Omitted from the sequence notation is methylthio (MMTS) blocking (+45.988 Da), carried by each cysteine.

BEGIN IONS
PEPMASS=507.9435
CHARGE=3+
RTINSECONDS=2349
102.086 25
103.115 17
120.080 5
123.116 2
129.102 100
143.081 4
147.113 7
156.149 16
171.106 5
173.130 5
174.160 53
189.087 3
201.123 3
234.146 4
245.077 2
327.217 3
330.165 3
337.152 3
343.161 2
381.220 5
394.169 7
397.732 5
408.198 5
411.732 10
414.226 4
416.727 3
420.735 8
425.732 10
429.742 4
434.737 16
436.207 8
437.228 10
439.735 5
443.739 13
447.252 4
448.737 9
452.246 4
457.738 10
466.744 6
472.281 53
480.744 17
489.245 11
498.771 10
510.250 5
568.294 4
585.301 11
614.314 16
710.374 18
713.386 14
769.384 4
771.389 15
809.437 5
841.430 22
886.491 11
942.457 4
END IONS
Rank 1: KALDADVVSIEFSK, 0.90
Elemental formula: C68H112N16O23
Calculated monoisotopic mass: 1520.8086 Da
Mass error: +0.0 ppm
Bond coverage: 7 of 13
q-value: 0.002
Source protein: 5-methyltetrahydropteroyltriglutamate--homocysteine methyltransferase (MET6, P05694)
Position in protein: 667-680
Residues the ladder does not order: K1-D6, S9-I10
Peaks accounted for: immonium F = 120.080; y1-H2O = 129.102; y1 = 147.113; y2 = 234.146; y3 = 381.220; y4 = 510.250; b6 = 614.314; y6 = 710.374; b7 = 713.386; y7 = 809.437

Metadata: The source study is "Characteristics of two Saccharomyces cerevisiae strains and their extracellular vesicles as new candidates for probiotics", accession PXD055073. Origin (species): Saccharomyces cerevisiae. The sample: material: extracellular vesicles. Protein cleavage by trypsin. Data were collected on Q Exactive.